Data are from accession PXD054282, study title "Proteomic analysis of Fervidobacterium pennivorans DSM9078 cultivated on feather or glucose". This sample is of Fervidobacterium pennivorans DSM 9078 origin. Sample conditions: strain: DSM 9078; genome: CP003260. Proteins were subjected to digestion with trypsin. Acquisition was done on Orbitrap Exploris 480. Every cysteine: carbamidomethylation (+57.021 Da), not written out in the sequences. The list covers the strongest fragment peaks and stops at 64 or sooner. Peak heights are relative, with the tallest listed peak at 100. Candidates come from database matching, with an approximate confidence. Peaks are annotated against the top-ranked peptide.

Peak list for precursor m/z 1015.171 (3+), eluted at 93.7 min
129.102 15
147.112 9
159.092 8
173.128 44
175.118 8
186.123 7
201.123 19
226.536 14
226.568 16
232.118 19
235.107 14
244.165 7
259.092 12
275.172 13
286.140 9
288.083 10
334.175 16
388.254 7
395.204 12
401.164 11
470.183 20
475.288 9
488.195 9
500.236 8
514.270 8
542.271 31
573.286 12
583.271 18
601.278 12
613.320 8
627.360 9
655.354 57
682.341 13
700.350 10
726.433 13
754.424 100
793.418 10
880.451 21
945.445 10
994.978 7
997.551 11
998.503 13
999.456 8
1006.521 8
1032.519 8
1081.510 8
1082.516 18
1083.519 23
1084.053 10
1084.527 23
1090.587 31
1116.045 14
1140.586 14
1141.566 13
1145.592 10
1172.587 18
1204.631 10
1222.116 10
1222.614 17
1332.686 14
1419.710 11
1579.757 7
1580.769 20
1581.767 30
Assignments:
mz,ion
147.112,y1
275.172,y3
388.254,y4
475.288,y5
793.418,y8
880.451,y9
1090.587,y11
1204.631,y12
1332.686,y14
1419.710,y15
945.445,y19++
994.978,y20++
1116.045,y22++
1172.587,y23++
1222.116,y24++
201.123,b2
488.195,b5
601.278,b6
700.350,b7
1082.516,b21++
129.102,y1-H2O
1140.586,y23-CH4SO++
470.183,b5-H2O
583.271,b6-H2O
682.341,b7-H2O
173.128,a2
573.286,a6
286.140,internal-DGL
288.083,internal-DDG
401.164,internal-LDDG
1222.614,y24++ iso1
Proposed peptide: SLDDGLVIIEVEGM(+15.99)HSGANPISGNFSLGAK (prob. 0.99)
Mods: oxidation on M14; Calculated monoisotopic mass: 3042.4968 Da; Backbone bonds with an ion: 17 of 29; From protein: Zn-dependent protease-like protein (Ferpe_1908, H9UEL4); Taxon: Fervidobacterium pennivorans; Residues whose order the peaks leave open: S1-L2, D3-G5, I9-E10, E12-H15, G17-A18, P20-I21, G23-F25, G28-A29